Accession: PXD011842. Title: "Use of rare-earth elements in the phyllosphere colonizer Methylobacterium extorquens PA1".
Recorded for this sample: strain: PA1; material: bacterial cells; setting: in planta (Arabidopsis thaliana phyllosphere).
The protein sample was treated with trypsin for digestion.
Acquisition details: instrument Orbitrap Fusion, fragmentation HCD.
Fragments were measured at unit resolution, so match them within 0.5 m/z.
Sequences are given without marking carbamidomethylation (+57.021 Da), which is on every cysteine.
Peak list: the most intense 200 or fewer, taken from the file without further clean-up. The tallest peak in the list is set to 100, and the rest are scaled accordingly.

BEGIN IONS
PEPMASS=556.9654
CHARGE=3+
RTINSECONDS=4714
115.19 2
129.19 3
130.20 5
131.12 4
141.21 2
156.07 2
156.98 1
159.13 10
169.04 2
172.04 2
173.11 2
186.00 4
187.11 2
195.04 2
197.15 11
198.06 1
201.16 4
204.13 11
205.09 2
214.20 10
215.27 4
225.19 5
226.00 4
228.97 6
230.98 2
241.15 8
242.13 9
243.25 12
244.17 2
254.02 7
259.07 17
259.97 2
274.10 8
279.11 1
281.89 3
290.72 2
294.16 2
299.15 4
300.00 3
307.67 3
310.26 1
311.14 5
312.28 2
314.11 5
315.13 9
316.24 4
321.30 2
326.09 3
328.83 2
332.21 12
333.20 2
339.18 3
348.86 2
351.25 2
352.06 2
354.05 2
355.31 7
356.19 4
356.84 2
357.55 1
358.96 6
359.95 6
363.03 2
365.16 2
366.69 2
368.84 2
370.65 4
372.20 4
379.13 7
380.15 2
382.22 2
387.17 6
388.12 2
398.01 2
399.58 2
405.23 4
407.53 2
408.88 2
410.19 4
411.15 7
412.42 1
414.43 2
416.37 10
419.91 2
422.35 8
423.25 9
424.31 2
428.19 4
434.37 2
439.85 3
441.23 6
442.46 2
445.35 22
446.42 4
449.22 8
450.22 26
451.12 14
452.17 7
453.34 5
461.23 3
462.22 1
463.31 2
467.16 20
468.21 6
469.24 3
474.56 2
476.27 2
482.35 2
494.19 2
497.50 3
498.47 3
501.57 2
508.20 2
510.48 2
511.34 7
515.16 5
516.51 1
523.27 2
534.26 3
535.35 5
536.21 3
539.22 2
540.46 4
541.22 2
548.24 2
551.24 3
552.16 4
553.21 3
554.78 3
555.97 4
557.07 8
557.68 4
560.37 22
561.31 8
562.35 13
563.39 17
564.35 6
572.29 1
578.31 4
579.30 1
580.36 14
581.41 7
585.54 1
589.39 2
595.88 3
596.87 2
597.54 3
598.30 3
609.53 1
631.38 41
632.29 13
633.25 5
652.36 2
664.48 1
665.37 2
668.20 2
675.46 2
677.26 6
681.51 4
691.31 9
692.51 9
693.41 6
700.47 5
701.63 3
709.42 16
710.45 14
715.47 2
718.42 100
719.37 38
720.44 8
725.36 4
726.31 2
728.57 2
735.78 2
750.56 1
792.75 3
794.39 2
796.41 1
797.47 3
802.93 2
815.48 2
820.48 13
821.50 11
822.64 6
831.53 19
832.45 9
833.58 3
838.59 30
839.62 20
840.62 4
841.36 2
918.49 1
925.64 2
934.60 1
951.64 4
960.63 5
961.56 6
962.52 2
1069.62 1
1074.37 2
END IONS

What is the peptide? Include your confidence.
{"QIGPALEEISADLQGK": "firm, 99%"}

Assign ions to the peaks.
204.13  y2
214.20  a2
242.13  b2
299.15  b3
332.21  y3
416.37  y8++
445.35  y4
446.42  y4 isotope
450.22  b5-NH3
467.16  b5 or b9-H2O++
560.37  y5
561.31  y5 isotope
562.35  b6-H2O
563.39  b6-NH3
564.35  b6-NH3 isotope
580.36  b6
631.38  y6
632.29  y6 isotope
691.31  b7-H2O
709.42  b7
718.42  y7
719.37  y7 isotope
820.48  b8-H2O
831.53  y8
832.45  y8 isotope
838.59  b8
839.62  b8 isotope
951.64  b9
960.63  y9

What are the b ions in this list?
b2, b3, b6, b7, b8 and b9.

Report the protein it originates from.
Thioredoxin (trxA, A0A1S1P312), residues 36 to 51.